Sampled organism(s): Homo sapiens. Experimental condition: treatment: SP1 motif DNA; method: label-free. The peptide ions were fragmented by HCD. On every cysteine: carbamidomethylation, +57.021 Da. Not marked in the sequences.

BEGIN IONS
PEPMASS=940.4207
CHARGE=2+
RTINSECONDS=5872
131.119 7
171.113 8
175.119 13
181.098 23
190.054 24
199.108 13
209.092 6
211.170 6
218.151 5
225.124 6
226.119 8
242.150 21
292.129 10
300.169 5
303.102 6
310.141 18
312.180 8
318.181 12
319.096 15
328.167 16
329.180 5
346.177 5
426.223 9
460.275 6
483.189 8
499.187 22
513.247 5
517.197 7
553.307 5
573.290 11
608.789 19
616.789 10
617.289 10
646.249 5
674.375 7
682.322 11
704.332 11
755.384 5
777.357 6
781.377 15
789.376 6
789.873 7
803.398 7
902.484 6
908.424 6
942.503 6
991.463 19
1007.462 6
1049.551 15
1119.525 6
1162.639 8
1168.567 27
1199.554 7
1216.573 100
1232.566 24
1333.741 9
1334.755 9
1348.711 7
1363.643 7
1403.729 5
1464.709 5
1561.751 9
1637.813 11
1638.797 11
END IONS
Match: (ac)-M(ox)EPTFPQGMVMFNHR
Confidence in the match: 0.99
Not ruled out: none found
PTMs: acetylation on the N-terminus and oxidation on M1 | Formula: C82H122N22O23S3 | Matched intensity: 55% | Source protein: Zinc finger protein 281 (ZNF281, Q9Y2X9) | Protein positions: 42-56 | Species: Homo sapiens | Precursor neutral mass: 1878.827 Da
Fragment annotation:
171.113  internal PT-CO
175.119  y1
181.098  internal PT-H2O
190.054  b1
199.108  internal PT
226.119  internal PQ
312.180  y2
319.096  b2
328.167  internal PTF-H2O
346.177  internal PTF
426.223  y3
499.187  b4-H2O
513.247  internal PQGMV
517.197  b4
573.290  y4
608.789  y10 2+
682.322  y11 2+
704.332  y5
781.377  y13 2+
803.398  y6
908.424  precursor-CH4SO 2+
991.463  y8
1119.525  y9
1199.554  y10-NH3
1216.573  y10
1363.643  y11
1561.751  y13